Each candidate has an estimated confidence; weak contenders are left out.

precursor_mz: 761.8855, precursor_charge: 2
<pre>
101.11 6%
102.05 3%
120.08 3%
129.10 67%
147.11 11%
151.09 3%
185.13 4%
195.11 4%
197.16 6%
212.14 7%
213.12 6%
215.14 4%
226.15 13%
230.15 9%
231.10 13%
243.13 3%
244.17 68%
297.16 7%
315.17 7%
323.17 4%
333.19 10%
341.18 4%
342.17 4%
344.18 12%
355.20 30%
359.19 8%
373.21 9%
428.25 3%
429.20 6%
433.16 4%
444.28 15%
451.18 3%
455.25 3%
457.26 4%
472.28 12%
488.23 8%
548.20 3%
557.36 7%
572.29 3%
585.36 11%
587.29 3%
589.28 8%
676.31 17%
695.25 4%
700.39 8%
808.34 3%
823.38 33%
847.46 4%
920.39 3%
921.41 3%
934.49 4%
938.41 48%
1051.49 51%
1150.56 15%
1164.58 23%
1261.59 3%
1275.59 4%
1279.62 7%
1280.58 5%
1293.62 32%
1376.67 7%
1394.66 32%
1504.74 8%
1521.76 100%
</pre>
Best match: KTEIIDFSTDEPK (very high, 99%)
PTMs: none; Molecular formula: C67H107N15O25; Backbone bonds with an ion: 12 of 12; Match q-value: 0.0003; Residues whose order the peaks leave open: none
Fragment ions: 147.11 y1 | 244.17 y2 | 373.21 y3 | 488.23 y4 | 589.28 y5 | 676.31 y6 | 823.38 y7 | 938.41 y8 | 1051.49 y9 | 1164.58 y10 | 1293.62 y11 | 1394.66 y12 | 230.15 b2 | 359.19 b3 | 472.28 b4 | 585.36 b5 | 700.39 b6 | 847.46 b7 | 934.49 b8 | 1150.56 b10 | 1279.62 b11 | 1376.67 b12 | 129.10 y1-H2O | 226.15 y2-H2O | 355.20 y3-H2O | 920.39 y8-H2O | 212.14 b2-H2O | 213.12 b2-NH3 | 341.18 b3-H2O | 342.17 b3-NH3 | 455.25 b4-NH3 | 1261.59 b11-H2O | 101.11 a1 | 444.28 a4 | 557.36 a5 | 215.14 EI-CO internal | 231.10 TE internal | 243.13 EI internal | 344.18 TEI internal | 451.18 DFST internal | 457.26 TEII internal | 102.05 imm E | 120.08 imm F

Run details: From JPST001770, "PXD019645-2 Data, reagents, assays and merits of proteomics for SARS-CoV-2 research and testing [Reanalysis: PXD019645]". Proteolytic enzyme: trypsin. The experiment used Orbitrap Fusion Lumos as its mass spectrometer.